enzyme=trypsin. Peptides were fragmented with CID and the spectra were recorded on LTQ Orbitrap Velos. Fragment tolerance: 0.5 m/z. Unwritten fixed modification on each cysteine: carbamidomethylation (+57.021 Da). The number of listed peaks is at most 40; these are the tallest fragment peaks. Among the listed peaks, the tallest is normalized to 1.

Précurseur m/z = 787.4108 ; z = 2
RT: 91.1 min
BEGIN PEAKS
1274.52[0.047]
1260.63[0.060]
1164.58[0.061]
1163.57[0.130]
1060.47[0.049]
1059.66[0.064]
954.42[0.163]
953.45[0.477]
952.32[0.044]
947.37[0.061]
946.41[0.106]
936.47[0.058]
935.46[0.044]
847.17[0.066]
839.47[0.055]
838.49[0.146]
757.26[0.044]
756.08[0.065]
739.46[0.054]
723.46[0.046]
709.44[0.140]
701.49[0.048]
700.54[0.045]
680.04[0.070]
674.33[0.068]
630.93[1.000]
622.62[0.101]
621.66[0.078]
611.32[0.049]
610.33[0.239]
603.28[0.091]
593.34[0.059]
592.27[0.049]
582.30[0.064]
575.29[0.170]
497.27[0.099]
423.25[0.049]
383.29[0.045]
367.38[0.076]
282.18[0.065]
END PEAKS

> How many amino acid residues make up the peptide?
The peptide is 14 residues long.

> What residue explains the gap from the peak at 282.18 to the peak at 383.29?
Taking the difference yields 101.11, in agreement with threonine (T), residue mass 101.05.

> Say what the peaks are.
630.93 is y11++, 953.45 is y8, 610.33 is y5, 954.42 is y8 isotope, 838.49 is y7, 709.44 is y6, 1163.57 is y10, 946.41 is b9-H2O, 497.27 is y4, 603.28 is b6-H2O, 674.33 is y12++, 282.18 is y2, 582.30 is y10++, 1059.66 is b10-H2O, 947.37 is b9-H2O isotope, 1164.58 is y10 isotope, 1260.63 is y11, 839.47 is y7 isotope, 611.32 is y5 isotope, 1060.47 is b10-H2O isotope, 592.27 is y5-H2O, 383.29 is y3, 935.46 is y8-H2O

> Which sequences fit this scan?
  EPSPPIDEVINTPR(+10.01) (prob. 99%)

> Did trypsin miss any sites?
The peptide contains none.

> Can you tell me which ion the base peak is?
The peak at m/z 630.93 is the ion y11++, which here means the last 11 residues (PPIDEVINTPR), charge 2+.

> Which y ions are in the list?
y2, y3, y4, y5, y6, y7, y8, y10, y11 and y12.